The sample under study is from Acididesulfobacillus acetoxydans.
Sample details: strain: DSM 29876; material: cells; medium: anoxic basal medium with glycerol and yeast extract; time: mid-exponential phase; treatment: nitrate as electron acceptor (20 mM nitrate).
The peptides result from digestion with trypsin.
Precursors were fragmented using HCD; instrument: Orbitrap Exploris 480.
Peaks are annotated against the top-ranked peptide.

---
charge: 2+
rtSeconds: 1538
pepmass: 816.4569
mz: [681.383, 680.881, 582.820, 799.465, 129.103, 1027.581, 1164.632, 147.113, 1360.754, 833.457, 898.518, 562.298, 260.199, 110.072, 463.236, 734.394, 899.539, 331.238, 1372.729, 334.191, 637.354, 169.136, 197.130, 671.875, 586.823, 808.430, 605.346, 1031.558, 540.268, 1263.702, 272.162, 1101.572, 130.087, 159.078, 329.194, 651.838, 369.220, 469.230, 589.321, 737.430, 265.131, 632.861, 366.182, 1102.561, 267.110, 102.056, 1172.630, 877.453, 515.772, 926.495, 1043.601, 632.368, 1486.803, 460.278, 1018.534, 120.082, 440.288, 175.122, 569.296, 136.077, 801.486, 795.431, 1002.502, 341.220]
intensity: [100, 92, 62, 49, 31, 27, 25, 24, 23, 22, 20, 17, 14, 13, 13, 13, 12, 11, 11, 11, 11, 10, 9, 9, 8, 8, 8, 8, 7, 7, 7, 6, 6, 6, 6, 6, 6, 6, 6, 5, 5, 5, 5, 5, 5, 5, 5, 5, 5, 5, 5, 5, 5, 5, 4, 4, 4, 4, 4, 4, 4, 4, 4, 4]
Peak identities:
  147.113 y1 +K
  260.199 y2 +L
  331.238 y3 +A
  460.278 y4 +E
  589.321 y5 +E
  799.465 y7 +PL
  898.518 y8 +V
  1027.581 y9 +E
  1164.632 y10 +H
  582.820 y10²⁺
  1263.702 y11 +V
  1360.754 y12 +P
  680.881 y12²⁺
  737.430 y13²⁺ +I
  159.078 b2 +TG
  272.162 b3 +I
  369.220 b4 +P
  605.346 b6 +VH
  734.394 b7 +E
  833.457 b8 +V
  1043.601 b10 +PL
  1172.630 b11 +E
  586.823 b11²⁺
  1372.729 b13 +EA
  129.103 y1-H2O
  130.087 y1-NH3
  671.875 y12-H2O²⁺
  341.220 a4
  169.136 internal-PV-CO
  197.130 internal-PV
  267.110 internal-HE
  334.191 internal-PVH
  366.182 internal-VHE
  463.236 internal-PVHE
  469.230 internal-PLEE
  540.268 internal-PLEEA
  562.298 internal-PVHEV
  102.056 immonium E
  110.072 immonium H
  681.383 y12²⁺ isotope
Peptide: TGIPVHEVPLEEALK
Certainty: high, 99%
Monoisotopic mass: 1630.8930 Da | Share of listed intensity explained: 84% | Bonds covered: 12 of 14 | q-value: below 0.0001 | Source protein: glycerol-3-phosphate dehydrogenase (DEACI_1301, A0A8S0W2E3) | Residues: 111-125 | Taxon: Acididesulfobacillus acetoxydans | Precursor neutral mass: 1630.899 Da | Residues whose order the peaks leave open: T1-G2, P9-L10